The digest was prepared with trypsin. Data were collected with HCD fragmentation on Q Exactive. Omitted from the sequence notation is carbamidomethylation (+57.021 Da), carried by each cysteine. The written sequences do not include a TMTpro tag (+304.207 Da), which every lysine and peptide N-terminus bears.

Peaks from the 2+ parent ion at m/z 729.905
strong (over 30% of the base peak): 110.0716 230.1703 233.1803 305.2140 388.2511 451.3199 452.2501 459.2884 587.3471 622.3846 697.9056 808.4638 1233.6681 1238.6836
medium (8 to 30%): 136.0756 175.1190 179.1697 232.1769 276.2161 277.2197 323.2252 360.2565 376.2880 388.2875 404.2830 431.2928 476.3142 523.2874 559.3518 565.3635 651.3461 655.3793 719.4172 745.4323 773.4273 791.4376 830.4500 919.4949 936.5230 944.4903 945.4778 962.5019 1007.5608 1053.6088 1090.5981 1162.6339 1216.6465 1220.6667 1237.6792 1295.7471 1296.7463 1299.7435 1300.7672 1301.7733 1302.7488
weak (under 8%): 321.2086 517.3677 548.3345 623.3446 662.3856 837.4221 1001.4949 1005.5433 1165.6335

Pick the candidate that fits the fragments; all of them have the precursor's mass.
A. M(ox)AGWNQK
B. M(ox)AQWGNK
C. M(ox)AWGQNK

Result: B, M(ox)AQWGNK. How many b and y ions match? 5 for A, 10 for B and 6 for C.

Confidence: very strong, 99%
Annotated peaks:
305.2140 cleaved tag
451.3199 y1
452.2501 b1
459.2884 b2-64
523.2874 b2
548.3345 y2-17
565.3635 y2
587.3471 b3-64
622.3846 y3
623.3446 a3
651.3461 b3
697.9056 parent-64^2+
773.4273 b4-64
791.4376 y4-17
808.4638 y4
830.4500 b5-64
837.4221 b4
919.4949 y5-17
936.5230 y5
944.4903 b6-64
1007.5608 y6